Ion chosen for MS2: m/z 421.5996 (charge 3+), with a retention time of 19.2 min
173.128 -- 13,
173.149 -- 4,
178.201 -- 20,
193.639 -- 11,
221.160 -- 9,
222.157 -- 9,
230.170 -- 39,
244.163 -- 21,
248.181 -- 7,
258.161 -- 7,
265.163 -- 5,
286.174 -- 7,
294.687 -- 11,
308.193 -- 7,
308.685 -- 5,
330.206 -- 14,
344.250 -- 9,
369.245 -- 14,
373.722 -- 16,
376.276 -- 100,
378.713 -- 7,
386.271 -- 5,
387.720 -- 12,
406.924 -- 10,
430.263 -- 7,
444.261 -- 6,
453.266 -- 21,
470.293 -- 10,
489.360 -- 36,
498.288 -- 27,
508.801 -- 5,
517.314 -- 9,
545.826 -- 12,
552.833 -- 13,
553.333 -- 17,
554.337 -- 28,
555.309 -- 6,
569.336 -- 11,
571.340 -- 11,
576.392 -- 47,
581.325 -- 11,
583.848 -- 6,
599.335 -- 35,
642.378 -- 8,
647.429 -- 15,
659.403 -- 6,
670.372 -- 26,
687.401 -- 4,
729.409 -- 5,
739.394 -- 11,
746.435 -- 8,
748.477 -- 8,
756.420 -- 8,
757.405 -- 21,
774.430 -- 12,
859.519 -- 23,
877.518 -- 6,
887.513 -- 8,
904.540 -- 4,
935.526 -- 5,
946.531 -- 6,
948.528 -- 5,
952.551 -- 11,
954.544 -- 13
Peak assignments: 376.276 = y1, 489.360 = y2, 576.392 = y3, 647.429 = y4, 748.477 = y5, 877.518 = y6, 386.271 = b1, 193.639 = b1++, 258.161 = b2++, 308.685 = b3++, 687.401 = b4, 774.430 = b5, 387.720 = b5++, 887.513 = b6, 444.261 = b6++, 498.288 = b2-NH3, 599.335 = b3-NH3, 670.372 = b4-NH3, 756.420 = b5-H2O, 757.405 = b5-NH3, 378.713 = b5-H2O++, 659.403 = a4, 746.435 = a5, 859.519 = a6, 230.170 = tag ion
Ranking: {"(+229.16)-RETASLK(+229.16)": 0.99}
Formula: C49[13C]8H101N13[15N]2O16 | Monoisotopic mass: 1261.7760 Da | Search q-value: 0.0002 | Source protein: Na(+)/H(+) exchange regulatory cofactor NHE-RF3 (Pdzk1, Q9JIL4) | Location: 229-235 | Protein's organism: Mus musculus | Neutral mass: 1261.777 Da | Order not shown by the fragments: none

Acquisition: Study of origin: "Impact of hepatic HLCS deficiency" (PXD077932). Sample species: Mus musculus. Sample conditions: run type: fraction series; material: liver; genotype: Hlcs floxed; time: 24 h fasted; tmt mix: eGFP-injected control and iCre-injected Hlcs liver knockout; fraction: 2. The digest was prepared with trypsin. Precursors were fragmented using HCD; instrument: Orbitrap Fusion Lumos.